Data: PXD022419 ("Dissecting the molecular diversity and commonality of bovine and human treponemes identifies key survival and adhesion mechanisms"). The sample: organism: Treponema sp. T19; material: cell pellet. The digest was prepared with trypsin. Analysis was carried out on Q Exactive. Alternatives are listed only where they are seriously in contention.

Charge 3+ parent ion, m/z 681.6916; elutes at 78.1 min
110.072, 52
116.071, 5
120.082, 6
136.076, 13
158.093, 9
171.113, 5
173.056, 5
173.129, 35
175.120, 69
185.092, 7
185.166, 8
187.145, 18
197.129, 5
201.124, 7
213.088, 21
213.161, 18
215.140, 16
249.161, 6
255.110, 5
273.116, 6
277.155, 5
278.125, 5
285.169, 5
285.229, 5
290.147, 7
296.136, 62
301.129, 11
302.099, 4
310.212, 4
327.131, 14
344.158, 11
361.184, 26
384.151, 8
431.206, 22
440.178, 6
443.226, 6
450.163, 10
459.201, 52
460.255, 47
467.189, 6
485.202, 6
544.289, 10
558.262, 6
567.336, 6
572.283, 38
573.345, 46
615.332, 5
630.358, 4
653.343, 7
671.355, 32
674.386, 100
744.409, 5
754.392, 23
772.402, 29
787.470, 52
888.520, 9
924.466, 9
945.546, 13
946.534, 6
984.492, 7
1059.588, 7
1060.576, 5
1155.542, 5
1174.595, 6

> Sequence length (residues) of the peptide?
19 residues.

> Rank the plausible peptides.
TGHYIVTPDNGTLTLVADR (confidence 99%)

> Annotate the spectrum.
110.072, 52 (imm(H))
116.071, 5 (unassigned)
120.082, 6 (unassigned)
136.076, 13 (imm(Y))
158.093, 9 (y1-17)
171.113, 5 (internal VA)
173.056, 5 (unassigned)
173.129, 35 (internal VT-28)
175.120, 69 (y1)
185.092, 7 (internal PD-28)
185.166, 8 (internal IV-28)
187.145, 18 (internal TL-28)
197.129, 5 (internal TL-18)
201.124, 7 (internal VT)
213.088, 21 (internal PD)
213.161, 18 (internal IV)
215.140, 16 (internal TL)
249.161, 6 (internal YI-28)
255.110, 5 (unassigned)
273.116, 6 (unassigned)
277.155, 5 (internal YI)
278.125, 5 (b3-18)
285.169, 5 (unassigned)
285.229, 5 (unassigned)
290.147, 7 (y2)
296.136, 62 (b3)
301.129, 11 (internal HY)
302.099, 4 (unassigned)
310.212, 4 (unassigned)
327.131, 14 (internal PDN)
344.158, 11 (y3-17)
361.184, 26 (y3)
384.151, 8 (internal PDNG)
431.206, 22 (a4)
440.178, 6 (unassigned)
443.226, 6 (y4-17)
450.163, 10 (unassigned)
459.201, 52 (b4)
460.255, 47 (y4)
467.189, 6 (unassigned)
485.202, 6 (internal PDNGT)
544.289, 10 (a5)
558.262, 6 (unassigned)
567.336, 6 (unassigned)
572.283, 38 (b5)
573.345, 46 (y5)
615.332, 5 (unassigned)
630.358, 4 (unassigned)
653.343, 7 (b6-18)
671.355, 32 (b6)
674.386, 100 (y6)
744.409, 5 (a7)
754.392, 23 (b7-18)
772.402, 29 (b7)
787.470, 52 (y7)
888.520, 9 (y8)
924.466, 9 (unassigned)
945.546, 13 (y9)
946.534, 6 (unassigned)
984.492, 7 (b9)
1059.588, 7 (y10)
1060.576, 5 (unassigned)
1155.542, 5 (b11)
1174.595, 6 (unassigned)

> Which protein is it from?
DNA-directed RNA polymerase subunit delta (HMPREF9195_01507, A0AA87NLR2, Treponema medium), residues 116 to 134.